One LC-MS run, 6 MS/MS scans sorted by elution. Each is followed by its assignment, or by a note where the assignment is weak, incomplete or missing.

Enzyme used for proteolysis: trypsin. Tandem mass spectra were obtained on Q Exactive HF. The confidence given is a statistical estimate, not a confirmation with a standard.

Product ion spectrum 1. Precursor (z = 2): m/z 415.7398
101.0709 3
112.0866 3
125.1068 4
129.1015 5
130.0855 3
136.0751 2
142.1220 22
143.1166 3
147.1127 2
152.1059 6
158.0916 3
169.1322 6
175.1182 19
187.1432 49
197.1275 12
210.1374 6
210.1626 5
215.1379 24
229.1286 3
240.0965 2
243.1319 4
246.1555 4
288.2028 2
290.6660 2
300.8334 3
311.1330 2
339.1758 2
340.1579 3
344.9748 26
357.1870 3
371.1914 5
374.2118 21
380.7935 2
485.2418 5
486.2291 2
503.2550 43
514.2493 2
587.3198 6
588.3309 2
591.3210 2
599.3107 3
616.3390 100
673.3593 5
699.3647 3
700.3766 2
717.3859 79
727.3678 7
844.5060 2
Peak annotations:
ion	m/z
y1	175.1182
y2	246.1555
y3	374.2118
y4	503.2550
y5	616.3390
y6	717.3859
b2	215.1379
y1-NH3	158.0916
y2-NH3	229.1286
y3-NH3	357.1870
y4-H2O	485.2418
y4-NH3	486.2291
y5-NH3	599.3107
b2-H2O	197.1275
a2	187.1432
int LE	243.1319
int LEQ	371.1914
Q immonium	101.0709
R-NH3 immonium	112.0866
Suggested sequence: ITLEQAR, high, 98%
Calculated mass: 829.4658 Da; Precursor mass error: -0.9 ppm; Order not shown by the fragments: none

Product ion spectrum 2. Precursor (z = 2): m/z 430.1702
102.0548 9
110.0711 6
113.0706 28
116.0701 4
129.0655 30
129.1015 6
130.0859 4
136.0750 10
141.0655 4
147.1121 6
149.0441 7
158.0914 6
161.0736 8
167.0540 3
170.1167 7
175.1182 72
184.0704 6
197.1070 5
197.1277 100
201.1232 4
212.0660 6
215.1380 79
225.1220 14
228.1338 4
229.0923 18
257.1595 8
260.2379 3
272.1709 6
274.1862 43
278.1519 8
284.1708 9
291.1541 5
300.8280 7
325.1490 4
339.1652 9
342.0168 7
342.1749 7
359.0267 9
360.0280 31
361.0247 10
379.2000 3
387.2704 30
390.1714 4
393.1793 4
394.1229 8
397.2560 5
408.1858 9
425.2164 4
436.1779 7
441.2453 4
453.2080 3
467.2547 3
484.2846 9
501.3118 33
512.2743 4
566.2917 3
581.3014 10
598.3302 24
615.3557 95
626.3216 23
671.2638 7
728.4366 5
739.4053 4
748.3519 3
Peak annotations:
ion	m/z
y1	147.1121
y2	278.1519
y3	393.1793
y5	671.2638
y1-H2O	129.1015
y1-NH3	130.0859
a2	161.0736
Y immonium	136.0750
Suggested sequence: GMYDDMK, medium, 65%

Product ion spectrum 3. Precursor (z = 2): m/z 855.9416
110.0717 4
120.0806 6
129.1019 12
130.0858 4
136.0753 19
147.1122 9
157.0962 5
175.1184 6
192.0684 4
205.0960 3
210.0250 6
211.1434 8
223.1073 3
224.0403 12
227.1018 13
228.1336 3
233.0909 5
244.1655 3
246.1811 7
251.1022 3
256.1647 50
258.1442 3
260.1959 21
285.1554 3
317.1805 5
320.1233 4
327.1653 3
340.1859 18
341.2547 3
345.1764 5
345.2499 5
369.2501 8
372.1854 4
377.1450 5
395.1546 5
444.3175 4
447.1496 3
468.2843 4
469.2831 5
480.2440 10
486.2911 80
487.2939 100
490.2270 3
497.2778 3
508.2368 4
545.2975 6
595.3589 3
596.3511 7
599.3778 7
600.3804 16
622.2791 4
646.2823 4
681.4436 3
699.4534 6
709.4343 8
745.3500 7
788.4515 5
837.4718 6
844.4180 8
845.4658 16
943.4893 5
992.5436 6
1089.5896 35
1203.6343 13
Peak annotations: no ion series assigned
Suggested sequence: unknown

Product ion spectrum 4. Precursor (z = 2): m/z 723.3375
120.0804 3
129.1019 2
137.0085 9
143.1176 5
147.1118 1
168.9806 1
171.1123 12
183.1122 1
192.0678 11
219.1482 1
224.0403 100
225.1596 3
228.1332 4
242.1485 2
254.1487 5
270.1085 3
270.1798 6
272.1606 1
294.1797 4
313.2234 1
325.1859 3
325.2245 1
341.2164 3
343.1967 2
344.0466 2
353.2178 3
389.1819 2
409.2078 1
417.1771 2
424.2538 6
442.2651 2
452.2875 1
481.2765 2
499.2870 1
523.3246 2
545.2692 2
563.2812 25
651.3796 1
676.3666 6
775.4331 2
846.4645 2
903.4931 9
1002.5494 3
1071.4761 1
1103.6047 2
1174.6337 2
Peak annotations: no ion series assigned
Suggested sequence: no confident match
A peptide near this m/z would explain some peaks: VAVATVGAVLPGDFK [z=2] - y1 147.1118, b2 171.1123, b3 270.1798, y2 294.1797, b4 341.2164, y3 409.2078, b5 442.2651, y5 563.2812, y6 676.3666, y7 775.4331, y9 903.4931, y11 1103.6047

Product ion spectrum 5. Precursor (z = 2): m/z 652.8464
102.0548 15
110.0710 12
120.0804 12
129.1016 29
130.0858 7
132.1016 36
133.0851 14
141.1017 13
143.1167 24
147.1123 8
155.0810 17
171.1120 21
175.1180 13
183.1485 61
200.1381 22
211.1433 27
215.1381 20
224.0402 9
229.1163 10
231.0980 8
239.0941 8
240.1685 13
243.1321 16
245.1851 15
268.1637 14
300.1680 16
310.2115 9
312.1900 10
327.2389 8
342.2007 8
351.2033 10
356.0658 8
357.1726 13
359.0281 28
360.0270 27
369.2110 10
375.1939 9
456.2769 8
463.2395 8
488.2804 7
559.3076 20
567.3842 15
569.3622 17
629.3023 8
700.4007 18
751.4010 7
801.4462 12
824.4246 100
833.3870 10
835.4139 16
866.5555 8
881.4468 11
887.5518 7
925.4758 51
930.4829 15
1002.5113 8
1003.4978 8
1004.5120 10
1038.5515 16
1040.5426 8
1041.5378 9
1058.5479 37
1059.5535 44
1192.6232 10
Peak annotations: no ion series assigned
Suggested sequence: none found

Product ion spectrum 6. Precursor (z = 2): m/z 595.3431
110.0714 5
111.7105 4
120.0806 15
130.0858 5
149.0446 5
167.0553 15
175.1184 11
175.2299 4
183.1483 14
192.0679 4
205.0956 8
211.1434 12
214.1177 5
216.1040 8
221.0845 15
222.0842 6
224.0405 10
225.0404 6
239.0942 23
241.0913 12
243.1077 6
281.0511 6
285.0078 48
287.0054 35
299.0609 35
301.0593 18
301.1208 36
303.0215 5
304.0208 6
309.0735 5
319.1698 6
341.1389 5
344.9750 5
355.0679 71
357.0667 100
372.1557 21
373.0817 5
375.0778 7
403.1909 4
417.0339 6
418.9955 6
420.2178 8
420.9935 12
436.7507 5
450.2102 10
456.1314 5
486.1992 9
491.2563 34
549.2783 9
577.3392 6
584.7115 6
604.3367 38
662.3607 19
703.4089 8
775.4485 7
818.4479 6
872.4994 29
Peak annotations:
ion	m/z
y1	175.1184
y4	450.2102
y5	549.2783
y6	662.3607
y7	775.4485
y8	872.4994
y8^2	436.7507
b2	205.0956
F immonium	120.0806
Suggested sequence: FGLPLLVGMSR, fairly high, 90%
Calculated mass: 1188.6689 Da; Precursor mass error: +2.3 ppm; Order not shown by the fragments: F1-G2, G8-S10